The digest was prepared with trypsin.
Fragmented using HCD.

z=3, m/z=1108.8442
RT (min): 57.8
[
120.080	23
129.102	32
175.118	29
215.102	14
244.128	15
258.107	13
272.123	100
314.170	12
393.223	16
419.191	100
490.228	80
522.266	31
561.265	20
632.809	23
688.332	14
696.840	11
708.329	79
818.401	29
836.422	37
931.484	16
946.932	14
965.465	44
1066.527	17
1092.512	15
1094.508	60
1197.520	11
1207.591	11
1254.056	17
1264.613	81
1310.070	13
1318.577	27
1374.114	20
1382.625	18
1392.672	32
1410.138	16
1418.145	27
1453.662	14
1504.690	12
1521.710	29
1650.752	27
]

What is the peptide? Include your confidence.
#1 [Carbamyl]-DIFAAKELENEENQEEQGLEEKGEEFAR: very strong, 99%

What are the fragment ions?
immonium F: 120.080
y1: 175.118
a2: 244.128
internal QE: 258.107
b2: 272.123
y3: 393.223
b3: 419.191
b4: 490.228
y4: 522.266
b5: 561.265
y11(2+): 632.809
y12-NH3(2+): 688.332
y12(2+): 696.840
y6: 708.329
b7: 818.401
y7: 836.422
b8: 931.484
y16(2+): 946.932
y8: 965.465
y9: 1094.508
y20(2+): 1197.520
y10: 1207.591
y21(2+): 1254.056
y11: 1264.613
y22-NH3(2+): 1310.070
y22(2+): 1318.577
y23-NH3(2+): 1374.114
y23(2+): 1382.625
y12: 1392.672
y24(2+): 1418.145
y25(2+): 1453.662
y13-NH3: 1504.690
y13: 1521.710
y14: 1650.752